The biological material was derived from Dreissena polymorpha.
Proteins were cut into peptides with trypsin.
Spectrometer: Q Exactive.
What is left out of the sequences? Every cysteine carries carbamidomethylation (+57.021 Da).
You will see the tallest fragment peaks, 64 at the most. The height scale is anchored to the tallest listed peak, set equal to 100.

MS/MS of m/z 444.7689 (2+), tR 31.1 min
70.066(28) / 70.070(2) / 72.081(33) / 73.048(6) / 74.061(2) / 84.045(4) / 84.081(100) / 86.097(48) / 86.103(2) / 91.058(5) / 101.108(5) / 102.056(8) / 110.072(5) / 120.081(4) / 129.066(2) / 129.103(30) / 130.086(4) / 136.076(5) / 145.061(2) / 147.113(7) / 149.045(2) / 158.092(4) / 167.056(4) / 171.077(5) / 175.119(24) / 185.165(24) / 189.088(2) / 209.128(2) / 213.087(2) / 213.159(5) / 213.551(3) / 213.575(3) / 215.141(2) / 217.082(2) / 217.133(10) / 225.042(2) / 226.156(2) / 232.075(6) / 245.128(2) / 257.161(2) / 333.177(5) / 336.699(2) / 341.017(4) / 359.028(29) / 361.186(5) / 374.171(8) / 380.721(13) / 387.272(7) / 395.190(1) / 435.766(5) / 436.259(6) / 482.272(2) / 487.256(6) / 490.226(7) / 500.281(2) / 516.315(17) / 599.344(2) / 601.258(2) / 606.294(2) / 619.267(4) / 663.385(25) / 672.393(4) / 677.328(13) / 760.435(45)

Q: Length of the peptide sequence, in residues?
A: 7 amino acid residues.

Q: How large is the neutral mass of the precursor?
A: Applying (m/z − 1.00728) × 2 yields 887.523 Da.

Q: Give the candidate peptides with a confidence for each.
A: KPFEIVR
Chance of being right: 99%

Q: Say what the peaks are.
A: 175.119 -> y1, 387.272 -> y3, 516.315 -> y4, 663.385 -> y5, 760.435 -> y6, 380.721 -> y6(2+), 226.156 -> b2, 158.092 -> y1-17, 257.161 -> y2-17, 209.128 -> b2-17, 101.108 -> a1, 435.766 -> prec-18(2+), 436.259 -> prec-17(2+), 185.165 -> IV-28 internal, 213.159 -> IV internal, 217.133 -> PF-28 internal, 245.128 -> PF internal, 374.171 -> PFE internal, 487.256 -> PFEI internal, 70.066 -> immonium P, 72.081 -> immonium V, 84.045 -> immonium E-18, 84.081 -> immonium K-17, 86.097 -> immonium L/I, 102.056 -> immonium E, 120.081 -> immonium F

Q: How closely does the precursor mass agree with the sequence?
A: Compared with the calculated m/z (444.7687), the error amounts to +0.4 ppm.

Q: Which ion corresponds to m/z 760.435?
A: The peak at m/z 760.435 is assigned to y6, which represents the last 6 residues (PFEIVR), charge 1+.